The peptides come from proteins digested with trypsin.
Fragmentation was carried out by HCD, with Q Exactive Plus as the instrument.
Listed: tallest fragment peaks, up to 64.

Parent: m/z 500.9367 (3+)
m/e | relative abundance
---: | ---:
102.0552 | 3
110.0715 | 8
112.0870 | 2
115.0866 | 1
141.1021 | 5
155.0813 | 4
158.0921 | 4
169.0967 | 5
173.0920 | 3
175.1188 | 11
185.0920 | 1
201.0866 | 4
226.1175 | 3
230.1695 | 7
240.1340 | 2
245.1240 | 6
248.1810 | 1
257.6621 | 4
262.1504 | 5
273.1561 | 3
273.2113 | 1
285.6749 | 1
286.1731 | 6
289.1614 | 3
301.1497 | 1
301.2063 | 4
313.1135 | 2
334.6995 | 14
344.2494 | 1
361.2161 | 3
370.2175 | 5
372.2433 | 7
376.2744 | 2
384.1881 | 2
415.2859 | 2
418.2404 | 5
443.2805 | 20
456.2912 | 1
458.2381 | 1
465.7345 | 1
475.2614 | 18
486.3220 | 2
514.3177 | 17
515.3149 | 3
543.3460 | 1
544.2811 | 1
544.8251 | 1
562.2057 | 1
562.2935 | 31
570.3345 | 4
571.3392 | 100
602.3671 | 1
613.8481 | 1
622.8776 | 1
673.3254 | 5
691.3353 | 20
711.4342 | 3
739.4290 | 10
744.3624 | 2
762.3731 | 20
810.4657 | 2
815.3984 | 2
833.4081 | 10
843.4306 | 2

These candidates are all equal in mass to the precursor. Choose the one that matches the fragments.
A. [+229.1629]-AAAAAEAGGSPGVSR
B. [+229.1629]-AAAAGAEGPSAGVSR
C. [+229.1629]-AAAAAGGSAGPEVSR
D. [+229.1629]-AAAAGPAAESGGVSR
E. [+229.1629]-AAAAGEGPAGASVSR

(D)

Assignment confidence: high
Annotation: b5 (571.3392), y6 (562.2935), b3 (443.2805), y7 (691.3353), y8 (762.3731), y5 (475.2614), b4 (514.3177), y1 (175.1188), b7 (739.4290), y9 (833.4081), tag ion (230.1695), b2 (372.2433), y2-NH3 (245.1240), int PA-CO (141.1021), y4 (418.2404), y2 (262.1504), int PA (169.0967), y7-H2O (673.3254), int GP (155.0813), int AE (201.0866), b1 (301.2063), y1-NH3 (158.0921), imm(E) (102.0552), int AGP (226.1175), a7 (711.4342), int AE-CO (173.0920), y3 (361.2161), b8 (810.4657), y8-H2O (744.3624), a3 (415.2859), imm(R-NH3) (112.0870), y9-H2O (815.3984), a4 (486.3220), int PAA (240.1340), int SGGV (301.1497), a1 (273.2113), y6-H2O (544.2811), y5-NH3 (458.2381), a2 (344.2494), a5 (543.3460), y10²⁺ (465.7345)